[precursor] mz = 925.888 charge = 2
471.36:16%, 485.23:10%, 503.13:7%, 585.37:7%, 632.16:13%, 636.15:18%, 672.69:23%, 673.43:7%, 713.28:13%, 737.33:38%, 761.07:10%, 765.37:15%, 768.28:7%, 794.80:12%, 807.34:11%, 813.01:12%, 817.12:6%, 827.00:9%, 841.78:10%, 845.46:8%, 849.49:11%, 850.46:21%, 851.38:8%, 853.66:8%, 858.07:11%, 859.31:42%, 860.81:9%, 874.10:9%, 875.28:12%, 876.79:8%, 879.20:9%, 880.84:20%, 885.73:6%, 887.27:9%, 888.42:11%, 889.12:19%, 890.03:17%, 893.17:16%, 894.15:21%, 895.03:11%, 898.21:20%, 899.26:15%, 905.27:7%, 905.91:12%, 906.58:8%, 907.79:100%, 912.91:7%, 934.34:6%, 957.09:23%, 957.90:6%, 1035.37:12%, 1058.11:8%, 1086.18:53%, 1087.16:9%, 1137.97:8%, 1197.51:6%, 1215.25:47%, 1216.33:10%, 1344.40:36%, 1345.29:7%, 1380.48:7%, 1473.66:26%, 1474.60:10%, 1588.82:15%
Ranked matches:
1. [TMT6plex]-QINQDEEEEEDED (very strong)
Mods: a TMT 6/10/11-plex tag on the N-terminus | Chemical formula: C70[13C]4H112N17[15N]O37 | Monoisotopic mass: 1849.7540 Da | Intensity explained: 32% | Protein: Large ribosomal subunit protein eL22 (RPL22, P35268) | Residues: 116-128 | Protein's organism: Homo sapiens | Termini: one end was not made by the enzyme
Peak assignments: y5 at 636.15; y6 at 765.37; y7 at 894.15; y11 at 1380.48; b2 at 471.36; b3 at 585.37; b4 at 713.28; b7 at 1086.18; b8 at 1215.25; b9 at 1344.40; b10 at 1473.66; b8-H2O at 1197.51; y7 13C at 895.03; b7 13C at 1087.16; b8 13C at 1216.33; b9 13C at 1345.29; b10 13C at 1474.60

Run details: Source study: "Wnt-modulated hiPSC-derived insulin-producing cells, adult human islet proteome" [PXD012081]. Sample from Homo sapiens. Sample conditions: run type: fraction series; material: hiPSC-derived pancreatic endocrine cells and adult pancreatic islets (mixed in TMT pool); extract: basic pH reversed-phase peptide fraction. For digestion, trypsin was used. MS/MS on Orbitrap Fusion, fragmentation by CID. Fragments were measured at unit resolution, so match them within 0.5 m/z.